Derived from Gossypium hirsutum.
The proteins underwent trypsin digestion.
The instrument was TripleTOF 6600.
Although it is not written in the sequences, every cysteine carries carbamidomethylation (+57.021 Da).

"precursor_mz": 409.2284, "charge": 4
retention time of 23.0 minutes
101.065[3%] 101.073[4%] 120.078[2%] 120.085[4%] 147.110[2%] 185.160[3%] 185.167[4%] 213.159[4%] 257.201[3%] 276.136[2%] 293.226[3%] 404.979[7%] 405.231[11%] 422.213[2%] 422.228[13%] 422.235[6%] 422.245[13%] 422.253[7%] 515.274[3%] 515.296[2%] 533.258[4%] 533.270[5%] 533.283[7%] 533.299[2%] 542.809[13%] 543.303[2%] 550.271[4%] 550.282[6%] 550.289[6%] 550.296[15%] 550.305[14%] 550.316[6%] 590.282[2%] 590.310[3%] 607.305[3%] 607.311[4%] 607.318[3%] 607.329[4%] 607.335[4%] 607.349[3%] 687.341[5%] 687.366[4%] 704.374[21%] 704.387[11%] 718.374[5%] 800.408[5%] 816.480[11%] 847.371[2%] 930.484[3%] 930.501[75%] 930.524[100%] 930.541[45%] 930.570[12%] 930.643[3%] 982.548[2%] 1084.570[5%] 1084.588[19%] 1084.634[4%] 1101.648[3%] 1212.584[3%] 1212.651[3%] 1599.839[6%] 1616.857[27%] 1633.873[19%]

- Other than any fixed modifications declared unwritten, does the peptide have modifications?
  No, nothing to report.

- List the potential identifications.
    VLHRPVNNPGQFQK 0.99

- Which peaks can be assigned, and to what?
  147.110 y1; 422.235 y3; 550.296 y4; 607.318 y5; 704.374 y6; 213.159 b2; 816.480 b7; 930.524 b8; 1084.588 b10; 542.809 b10^2+; 1212.651 b11; 533.270 y4-NH3; 590.282 y5-NH3; 687.341 y6-NH3; 185.167 a2; 120.078 imm. F